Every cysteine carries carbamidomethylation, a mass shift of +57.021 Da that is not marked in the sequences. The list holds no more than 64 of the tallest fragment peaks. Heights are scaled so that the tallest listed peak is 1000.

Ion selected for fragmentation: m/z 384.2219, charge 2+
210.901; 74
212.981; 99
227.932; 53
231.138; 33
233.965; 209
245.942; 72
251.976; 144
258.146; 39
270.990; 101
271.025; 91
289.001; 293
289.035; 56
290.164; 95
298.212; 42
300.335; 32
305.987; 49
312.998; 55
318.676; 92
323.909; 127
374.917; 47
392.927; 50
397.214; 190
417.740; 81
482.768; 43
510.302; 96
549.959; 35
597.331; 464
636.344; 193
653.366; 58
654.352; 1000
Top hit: LGSLSER(+6.02) (0.98)
Elemental formula: C25[13C]6H56N10O12
Theoretical neutral mass: 766.4280 Da
Share of listed intensity explained: 54%
Cleavages seen: 4 of 6
Protein's organism: Homo sapiens
Measured neutral mass: 766.429 Da
Fragment ions: {"397.214": "y3+", "510.302": "y4+", "597.331": "y5+", "654.352": "y6+", "258.146": "b3+", "290.164": "y5-H2O++", "636.344": "y6-H2O+", "318.676": "y6-H2O++"}

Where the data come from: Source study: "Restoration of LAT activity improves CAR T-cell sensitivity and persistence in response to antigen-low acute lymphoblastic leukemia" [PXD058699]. This one is from Homo sapiens. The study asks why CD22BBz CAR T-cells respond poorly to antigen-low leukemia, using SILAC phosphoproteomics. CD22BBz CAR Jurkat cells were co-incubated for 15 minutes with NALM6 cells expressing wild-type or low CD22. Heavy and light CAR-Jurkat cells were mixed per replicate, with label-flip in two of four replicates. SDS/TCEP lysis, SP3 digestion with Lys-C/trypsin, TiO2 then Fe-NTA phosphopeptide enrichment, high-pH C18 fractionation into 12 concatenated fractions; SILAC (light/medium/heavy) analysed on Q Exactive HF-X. Experimental condition: strain: Jurkat (CD22BBz CAR clone) co-incubated with NALM6; material: cells; time: 15 min co-incubation; extract: phosphopeptides (TiO2 and Fe-NTA enrichment); fraction: high pH fraction 6. Cleaved with trypsin. Instrument and fragmentation method: Q Exactive HF-X, HCD.